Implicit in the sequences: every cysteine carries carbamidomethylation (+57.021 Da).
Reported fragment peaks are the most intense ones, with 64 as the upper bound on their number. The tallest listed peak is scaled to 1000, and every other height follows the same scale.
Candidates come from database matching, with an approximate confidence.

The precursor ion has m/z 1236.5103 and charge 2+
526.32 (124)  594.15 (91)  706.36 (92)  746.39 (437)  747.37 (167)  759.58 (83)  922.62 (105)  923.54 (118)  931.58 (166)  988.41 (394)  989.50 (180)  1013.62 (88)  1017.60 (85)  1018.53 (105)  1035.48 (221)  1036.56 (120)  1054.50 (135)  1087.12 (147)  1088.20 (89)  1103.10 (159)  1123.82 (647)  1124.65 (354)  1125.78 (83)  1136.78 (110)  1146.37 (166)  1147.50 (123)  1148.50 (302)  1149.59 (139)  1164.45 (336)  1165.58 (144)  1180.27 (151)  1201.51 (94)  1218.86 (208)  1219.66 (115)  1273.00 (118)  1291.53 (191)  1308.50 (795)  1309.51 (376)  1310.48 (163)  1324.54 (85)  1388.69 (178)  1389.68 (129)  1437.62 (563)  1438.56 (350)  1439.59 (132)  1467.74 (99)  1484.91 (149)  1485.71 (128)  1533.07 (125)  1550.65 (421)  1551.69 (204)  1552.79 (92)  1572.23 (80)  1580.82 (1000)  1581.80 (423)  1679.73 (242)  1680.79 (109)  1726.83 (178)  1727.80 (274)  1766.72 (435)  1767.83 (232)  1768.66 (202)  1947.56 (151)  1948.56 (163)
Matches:
#1 ALDFMQSELECCGGQGYTDYK (firm, 99%)
Modified residues: only the fixed ones
Calculated mass: 2471.0079 Da
Error: -0.8 ppm
Explained intensity: 54%
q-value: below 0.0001
Neutral mass: 2471.006 Da
Annotated peaks: 526.32 (y4), 746.39 (y6), 931.58 (y8), 988.41 (y9), 1148.50 (y10), 1308.50 (y11), 1437.62 (y12), 1550.65 (y13), 1679.73 (y14), 1766.72 (y15), 1013.62 (y17(2+)), 1087.12 (y18(2+)), 706.36 (b6), 1035.48 (b9), 1164.45 (b10), 1324.54 (b11), 1726.83 (b15), 1291.53 (y11-17), 1017.60 (b9-18), 1018.53 (b9-17), 747.37 (y6 iso1), 989.50 (y9 iso1), 1036.56 (b9 iso1), 1149.59 (y10 iso1), 1165.58 (b10 iso1), 1309.51 (y11 iso1), 1438.56 (y12 iso1), 1551.69 (y13 iso1), 1680.79 (y14 iso1), 1767.83 (y15 iso1)

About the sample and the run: Species of origin: Magallana gigas. Sample details: material: gill mitochondria; extract: phosphoprotein-enriched mitochondrial proteins. The peptides result from digestion with trypsin. Fragment masses are of low resolution, good to about 0.5 m/z.